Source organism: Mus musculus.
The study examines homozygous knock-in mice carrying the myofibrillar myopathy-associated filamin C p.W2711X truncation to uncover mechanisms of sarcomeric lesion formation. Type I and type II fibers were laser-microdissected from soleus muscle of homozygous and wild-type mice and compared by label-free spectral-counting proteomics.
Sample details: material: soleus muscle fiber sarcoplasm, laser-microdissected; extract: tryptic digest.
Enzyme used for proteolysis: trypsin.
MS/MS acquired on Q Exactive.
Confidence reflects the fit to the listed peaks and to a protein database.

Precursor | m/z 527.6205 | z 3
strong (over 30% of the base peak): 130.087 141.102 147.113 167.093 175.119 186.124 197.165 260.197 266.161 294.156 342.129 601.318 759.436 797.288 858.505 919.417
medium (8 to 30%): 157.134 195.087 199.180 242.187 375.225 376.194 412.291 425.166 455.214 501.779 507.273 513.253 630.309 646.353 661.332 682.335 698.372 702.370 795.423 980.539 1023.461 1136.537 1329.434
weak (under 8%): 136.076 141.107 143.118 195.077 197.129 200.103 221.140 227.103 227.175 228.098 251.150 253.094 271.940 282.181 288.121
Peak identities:
y1	147.11
y2	260.20
y3	375.23
y5	601.32
y6	702.37
y8	919.42
y12++	698.37
b1	186.12
b3	412.29
b8	980.54
b11++	661.33
y1-NH3	130.09
y2-H2O	242.19
b2-NH3	282.18
b2-H2O++	141.10
internal-PED	342.13
internal-PEDI	455.21
Possible peptides:
  (+57.02)-KLIIHGC(+57.02)TPEDIK (0.80)
  K(+57.02)LIIHGC(+57.02)TPEDIK (0.10)
Same sequence; the site is what is uncertain.
Organism: Mus musculus